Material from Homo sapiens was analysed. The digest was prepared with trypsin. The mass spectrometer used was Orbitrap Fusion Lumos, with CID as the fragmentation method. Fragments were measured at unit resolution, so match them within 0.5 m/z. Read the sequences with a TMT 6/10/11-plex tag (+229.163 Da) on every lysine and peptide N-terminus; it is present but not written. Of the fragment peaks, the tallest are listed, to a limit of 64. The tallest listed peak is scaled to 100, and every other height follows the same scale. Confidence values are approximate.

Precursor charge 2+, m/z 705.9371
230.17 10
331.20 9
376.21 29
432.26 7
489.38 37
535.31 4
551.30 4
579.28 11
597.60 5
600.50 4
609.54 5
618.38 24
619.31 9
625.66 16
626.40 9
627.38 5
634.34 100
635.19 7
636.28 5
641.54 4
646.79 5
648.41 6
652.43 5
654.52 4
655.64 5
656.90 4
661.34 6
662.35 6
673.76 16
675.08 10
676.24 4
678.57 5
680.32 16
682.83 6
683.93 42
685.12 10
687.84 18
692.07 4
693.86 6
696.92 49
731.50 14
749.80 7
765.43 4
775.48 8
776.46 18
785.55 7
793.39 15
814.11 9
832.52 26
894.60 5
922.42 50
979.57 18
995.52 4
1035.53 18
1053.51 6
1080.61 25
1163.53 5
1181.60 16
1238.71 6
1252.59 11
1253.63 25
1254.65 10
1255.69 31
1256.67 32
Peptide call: TTFTIEIK, probability 99%
Species: Homo sapiens; Measured neutral mass: 1409.860 Da; Order taken from the database: none
Peak assignments: 331.20 = b1, 376.21 = y1, 432.26 = b2, 489.38 = y2, 551.30 = a3, 579.28 = b3, 618.38 = y3, 619.31 = y3 iso1, 652.43 = a4, 680.32 = b4, 696.92 = prec-H2O++, 731.50 = y4, 765.43 = a5, 775.48 = b5-H2O, 793.39 = b5, 832.52 = y5, 922.42 = b6, 979.57 = y6, 1035.53 = b7, 1080.61 = y7